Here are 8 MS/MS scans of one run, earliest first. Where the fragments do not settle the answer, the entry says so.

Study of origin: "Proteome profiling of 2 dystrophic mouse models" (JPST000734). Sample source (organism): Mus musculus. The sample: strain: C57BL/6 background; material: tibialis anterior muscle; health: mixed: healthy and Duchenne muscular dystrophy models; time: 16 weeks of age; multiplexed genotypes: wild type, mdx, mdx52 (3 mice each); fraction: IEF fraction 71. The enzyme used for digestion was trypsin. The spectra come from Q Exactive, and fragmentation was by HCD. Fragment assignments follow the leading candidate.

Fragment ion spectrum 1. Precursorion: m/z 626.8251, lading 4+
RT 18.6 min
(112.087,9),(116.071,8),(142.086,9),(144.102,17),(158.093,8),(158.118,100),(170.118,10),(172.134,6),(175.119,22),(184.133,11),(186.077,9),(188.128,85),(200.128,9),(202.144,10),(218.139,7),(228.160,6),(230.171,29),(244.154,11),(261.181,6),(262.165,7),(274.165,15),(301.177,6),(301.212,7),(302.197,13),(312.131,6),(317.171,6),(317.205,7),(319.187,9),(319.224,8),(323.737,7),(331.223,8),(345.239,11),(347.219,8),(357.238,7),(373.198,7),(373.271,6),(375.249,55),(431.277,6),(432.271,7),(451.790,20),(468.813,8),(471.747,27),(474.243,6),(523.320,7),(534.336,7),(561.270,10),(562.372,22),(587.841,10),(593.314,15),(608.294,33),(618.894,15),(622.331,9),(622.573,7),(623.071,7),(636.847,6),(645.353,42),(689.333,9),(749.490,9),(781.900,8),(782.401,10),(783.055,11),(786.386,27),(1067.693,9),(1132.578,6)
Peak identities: 175.119 (y1 +R) | 474.243 (y5) | 561.270 (y6 +S) | 689.333 (y8 +GA) | 786.386 (y9 +P) | 471.747 (y10++ +R) | 608.294 (y13++ +TGD) | 317.205 (b1 +(tmt)-S) | 451.790 (b4++ +K(tmt)VE) | 523.320 (b5++ +E(me)) | 587.841 (b6++ +E) | 645.353 (b7++ +D) | 781.900 (b10++ +TGD) | 158.093 (y1-NH3) | 636.847 (b7-NH3++) | 622.573 (p-NH3++++) | 112.087 (immonium R-NH3) | 230.171 (cleaved tag) | 782.401 (b10++ isotope)
Proposed peptide: (tmt)-SK(tmt)VEE(me)EDTGDRPGASGAGNR (confidence 75%); (tmt)-SK(tmt)VEEE(me)DTGDRPGASGAGNR (confidence 10%); (tmt)-SK(tmt)VE(me)EEDTGDRPGASGAGNR (confidence 5%)
Source protein: EH domain binding protein 1-like 1 (Ehbp1l1, E9QP49); Residues: 376-395

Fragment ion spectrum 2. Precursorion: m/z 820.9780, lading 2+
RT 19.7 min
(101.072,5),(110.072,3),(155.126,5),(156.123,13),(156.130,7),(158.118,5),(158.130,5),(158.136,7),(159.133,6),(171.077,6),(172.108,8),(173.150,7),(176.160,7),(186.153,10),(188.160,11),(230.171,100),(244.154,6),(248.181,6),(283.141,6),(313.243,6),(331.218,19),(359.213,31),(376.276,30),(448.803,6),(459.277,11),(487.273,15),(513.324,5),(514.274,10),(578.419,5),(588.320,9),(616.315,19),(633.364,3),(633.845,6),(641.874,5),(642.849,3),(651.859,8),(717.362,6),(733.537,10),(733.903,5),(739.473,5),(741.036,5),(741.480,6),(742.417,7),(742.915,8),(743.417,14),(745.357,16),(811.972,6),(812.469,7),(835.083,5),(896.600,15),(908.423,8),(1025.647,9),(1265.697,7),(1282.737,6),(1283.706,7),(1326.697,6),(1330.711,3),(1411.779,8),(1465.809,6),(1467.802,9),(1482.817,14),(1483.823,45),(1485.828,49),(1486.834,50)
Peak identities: 376.276 (y1 +K(tmt)) | 733.537 (y2 +K(tmt)) | 896.600 (y3 +Y) | 1025.647 (y4 +E) | 513.324 (y4++) | 1282.737 (y6 +QE) | 641.874 (y6++) | 359.213 (b1 +(tmt)-E) | 487.273 (b2 +Q) | 616.315 (b3 +E) | 745.357 (b4 +E) | 908.423 (b5 +Y) | 633.364 (y6-NH3++) | 331.218 (a1) | 459.277 (a2) | 588.320 (a3) | 717.362 (a4) | 811.972 (p-H2O++) | 812.469 (p-NH3++) | 101.072 (immonium Q) | 230.171 (cleaved tag)
Proposed peptide: (tmt)-EQEEYK(tmt)K(tmt) (confidence 99%)
Explained intensity: 44%

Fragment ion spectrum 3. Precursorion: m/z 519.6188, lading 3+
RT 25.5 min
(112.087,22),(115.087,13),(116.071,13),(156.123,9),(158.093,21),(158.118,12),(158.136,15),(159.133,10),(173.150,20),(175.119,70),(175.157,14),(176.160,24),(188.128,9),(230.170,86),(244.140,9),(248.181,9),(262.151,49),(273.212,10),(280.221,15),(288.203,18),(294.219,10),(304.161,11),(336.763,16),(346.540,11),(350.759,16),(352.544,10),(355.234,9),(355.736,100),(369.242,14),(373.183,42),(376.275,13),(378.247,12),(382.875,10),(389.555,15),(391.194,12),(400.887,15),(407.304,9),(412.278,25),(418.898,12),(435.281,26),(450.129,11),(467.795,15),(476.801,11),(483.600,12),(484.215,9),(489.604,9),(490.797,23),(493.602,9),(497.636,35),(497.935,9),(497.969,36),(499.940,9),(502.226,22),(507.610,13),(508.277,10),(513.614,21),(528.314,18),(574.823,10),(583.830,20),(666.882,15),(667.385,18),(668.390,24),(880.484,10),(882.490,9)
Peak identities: 175.119 (y1 +R) | 262.151 (y2 +S) | 391.194 (y3 +E) | 294.219 (b1++ +(tmt)-K(tmt)) | 350.759 (b2++ +L) | 407.304 (b3++ +L) | 490.797 (b4++ +E(ca)) | 583.830 (b6++ +GE) | 158.093 (y1-NH3) | 244.140 (y2-H2O) | 373.183 (y3-H2O) | 502.226 (y4-H2O) | 574.823 (b6-H2O++) | 513.614 (p-H2O+++) | 112.087 (immonium R-NH3) | 230.170 (cleaved tag)
Proposed peptide: (tmt)-K(tmt)LLEGEESR with a calcium ion in place of two protons (+37.947 Da) (unlocalised) (confidence 90%)

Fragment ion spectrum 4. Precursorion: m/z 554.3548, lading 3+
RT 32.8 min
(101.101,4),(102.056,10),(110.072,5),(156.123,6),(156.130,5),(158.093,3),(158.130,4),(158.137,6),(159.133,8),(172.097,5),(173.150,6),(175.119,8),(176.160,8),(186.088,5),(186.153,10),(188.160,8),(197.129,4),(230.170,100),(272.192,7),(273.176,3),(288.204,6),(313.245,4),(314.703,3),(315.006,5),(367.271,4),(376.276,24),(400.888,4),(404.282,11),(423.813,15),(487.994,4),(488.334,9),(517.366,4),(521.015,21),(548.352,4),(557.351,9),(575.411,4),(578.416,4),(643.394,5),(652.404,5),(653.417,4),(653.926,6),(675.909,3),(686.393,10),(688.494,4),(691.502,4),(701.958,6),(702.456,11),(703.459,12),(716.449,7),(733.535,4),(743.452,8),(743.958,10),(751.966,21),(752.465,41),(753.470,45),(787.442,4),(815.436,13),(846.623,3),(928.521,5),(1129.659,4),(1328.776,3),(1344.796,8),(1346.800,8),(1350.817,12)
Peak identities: 376.276 (y1 +K(tmt)) | 733.535 (y2 +K(tmt)) | 367.271 (y2++) | 846.623 (y3 +I) | 423.813 (y3++) | 488.334 (y4++ +E) | 557.351 (b2 +(tmt)-VK(succ)) | 686.393 (b3 +E) | 815.436 (b4 +E) | 928.521 (b5 +I) | 643.394 (b6++ +K(tmt)) | 787.442 (a4) | 548.352 (p-H2O+++) | 102.056 (immonium E) | 230.170 (cleaved tag)
Proposed peptide: (tmt)-VK(succ)EEIK(tmt)K(tmt) (confidence 90%)
Explained intensity: 36%

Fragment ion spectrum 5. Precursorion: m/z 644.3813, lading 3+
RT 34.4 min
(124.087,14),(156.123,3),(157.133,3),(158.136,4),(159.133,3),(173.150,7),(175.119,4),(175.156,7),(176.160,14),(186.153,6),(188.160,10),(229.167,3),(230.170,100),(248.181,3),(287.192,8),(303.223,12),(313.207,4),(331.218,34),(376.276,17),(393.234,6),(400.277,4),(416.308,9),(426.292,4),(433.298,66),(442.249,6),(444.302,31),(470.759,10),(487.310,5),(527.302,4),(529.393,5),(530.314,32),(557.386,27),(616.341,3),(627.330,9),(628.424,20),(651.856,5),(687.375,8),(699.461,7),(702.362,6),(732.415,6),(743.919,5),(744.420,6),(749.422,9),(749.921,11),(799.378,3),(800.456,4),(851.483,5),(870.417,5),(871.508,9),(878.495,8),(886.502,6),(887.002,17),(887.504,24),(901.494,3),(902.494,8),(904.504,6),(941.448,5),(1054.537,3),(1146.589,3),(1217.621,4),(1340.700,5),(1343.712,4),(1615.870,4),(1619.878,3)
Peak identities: 175.119 (y1 +R) | 1146.589 (y9) | 651.856 (y10++ +R) | 687.375 (y11++ +A) | 743.919 (y12++ +L) | 800.456 (y13++ +L) | 331.218 (b1 +(tmt)-T) | 444.302 (b2 +L) | 557.386 (b3 +L) | 628.424 (b4 +A) | 878.495 (b13++) | 426.292 (b2-H2O) | 303.223 (a1) | 416.308 (a2) | 529.393 (a3) | 230.170 (cleaved tag) | 744.420 (y12++ isotope)
Proposed peptide: (tmt)-TLLARQIGK(succ)M(ox)LNAR selected as M+1 (confidence 30%); other (confidence 70%)

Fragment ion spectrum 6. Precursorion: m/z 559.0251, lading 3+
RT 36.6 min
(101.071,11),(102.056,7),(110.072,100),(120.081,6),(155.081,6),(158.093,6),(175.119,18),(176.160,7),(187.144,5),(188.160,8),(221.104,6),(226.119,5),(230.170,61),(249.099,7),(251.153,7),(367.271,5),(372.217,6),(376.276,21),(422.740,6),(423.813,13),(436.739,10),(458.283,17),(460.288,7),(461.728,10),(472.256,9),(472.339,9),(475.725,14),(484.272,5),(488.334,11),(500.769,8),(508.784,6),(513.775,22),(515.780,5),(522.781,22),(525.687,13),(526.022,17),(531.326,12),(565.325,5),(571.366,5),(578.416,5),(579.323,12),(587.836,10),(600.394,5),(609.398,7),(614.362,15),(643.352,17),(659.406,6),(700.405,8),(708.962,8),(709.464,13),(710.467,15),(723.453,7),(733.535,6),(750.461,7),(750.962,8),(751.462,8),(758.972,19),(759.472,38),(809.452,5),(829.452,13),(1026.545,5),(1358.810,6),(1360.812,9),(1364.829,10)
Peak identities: 376.276 (y1 +K(tmt)) | 733.535 (y2 +K(tmt)) | 367.271 (y2++) | 423.813 (y3++ +I) | 488.334 (y4++ +E) | 609.398 (y6++ +LE) | 458.283 (b1 +(tmt)-K(succ)) | 571.366 (b2 +L) | 700.405 (b3 +E) | 829.452 (b4 +E) | 600.394 (y6-H2O++) | 102.056 (immonium E) | 230.170 (cleaved tag)
Proposed peptide: (tmt)-K(succ)LEEIK(tmt)K(tmt) (confidence 20%); (tmt)-K(succ)IEELK(tmt)K(tmt) (confidence 20%); other (confidence 60%)

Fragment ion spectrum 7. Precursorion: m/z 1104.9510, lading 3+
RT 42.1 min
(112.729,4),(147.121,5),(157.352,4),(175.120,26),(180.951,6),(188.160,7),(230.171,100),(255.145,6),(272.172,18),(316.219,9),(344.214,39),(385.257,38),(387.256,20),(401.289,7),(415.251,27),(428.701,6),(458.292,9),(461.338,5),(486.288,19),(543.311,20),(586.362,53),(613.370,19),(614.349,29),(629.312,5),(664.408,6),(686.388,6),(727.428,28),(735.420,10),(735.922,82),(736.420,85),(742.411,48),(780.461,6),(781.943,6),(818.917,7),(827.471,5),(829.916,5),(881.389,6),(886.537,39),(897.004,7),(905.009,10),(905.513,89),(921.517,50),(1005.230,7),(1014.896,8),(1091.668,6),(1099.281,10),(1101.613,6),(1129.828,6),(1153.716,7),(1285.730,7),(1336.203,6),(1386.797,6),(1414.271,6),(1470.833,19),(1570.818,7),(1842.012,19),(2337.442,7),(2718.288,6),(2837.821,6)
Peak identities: 175.120 (y1 +R) | 272.172 (y2 +P) | 385.257 (y3 +L) | 613.370 (y5 +VE) | 742.411 (y6 +E) | 1285.730 (y9 +AK(tmt)D) | 1386.797 (y10 +T) | 827.471 (y13++ +GPI) | 1842.012 (y15 +ST) | 921.517 (y15++) | 344.214 (b1 +(tmt)-N) | 415.251 (b2 +A) | 486.288 (b3 +A) | 543.311 (b4 +G) | 614.349 (b5 +A) | 727.428 (b6 +I) | 586.362 (b8++ +SK(tmt)) | 1470.833 (b11 +PSD) | 735.922 (b11++) | 255.145 (y2-NH3) | 1153.716 (b8-H2O) | 316.219 (a1) | 387.256 (a2) | 458.292 (a3) | 230.171 (cleaved tag) | 736.420 (b11++ isotope)
Proposed peptide: (tmt)-NAAGAISK(tmt)PSDSTGPITAK(tmt)DEVELPR selected as M+1 (confidence 99%)
Explained intensity: 71%; Source protein: Titin (Ttn, A2ASS6); Residues: 25388-25413

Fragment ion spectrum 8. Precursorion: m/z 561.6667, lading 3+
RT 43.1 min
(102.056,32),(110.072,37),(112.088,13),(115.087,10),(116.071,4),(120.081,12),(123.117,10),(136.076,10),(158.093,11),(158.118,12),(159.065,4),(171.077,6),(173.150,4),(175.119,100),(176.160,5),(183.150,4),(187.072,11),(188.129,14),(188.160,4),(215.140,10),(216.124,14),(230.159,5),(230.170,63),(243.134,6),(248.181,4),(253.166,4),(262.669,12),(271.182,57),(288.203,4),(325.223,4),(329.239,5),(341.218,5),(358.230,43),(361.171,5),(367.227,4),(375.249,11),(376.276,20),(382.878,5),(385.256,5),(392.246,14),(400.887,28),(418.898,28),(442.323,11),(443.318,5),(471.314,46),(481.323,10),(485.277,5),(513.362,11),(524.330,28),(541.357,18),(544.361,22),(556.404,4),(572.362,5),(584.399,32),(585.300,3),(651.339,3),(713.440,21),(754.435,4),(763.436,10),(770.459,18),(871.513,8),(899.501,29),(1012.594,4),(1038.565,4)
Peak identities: 175.119 (y1 +R) | 541.357 (y4 +PLR) | 271.182 (y4++) | 392.246 (y6++ +LE) | 485.277 (y8++ +GE) | 358.230 (b1 +(tmt)-Q) | 471.314 (b2 +L) | 584.399 (b3 +L) | 713.440 (b4 +E) | 770.459 (b5 +G) | 899.501 (b6 +E) | 1012.594 (b7 +L) | 754.435 (b11++) | 158.093 (y1-NH3) | 524.330 (y4-NH3) | 262.669 (y4-NH3++) | 443.318 (a2) | 556.404 (a3) | 871.513 (a6) | 187.072 (int EG) | 215.140 (int LE-CO) | 243.134 (int LE) | 102.056 (immonium E) | 112.088 (immonium R-NH3) | 230.170 (cleaved tag)
Proposed peptide: (tmt)-QLLEGELEPLRR selected as M+1 (confidence 99%)
Explained intensity: 62%; Source protein: Periplakin (Ppl, Q9R269); Residues: 1473-1484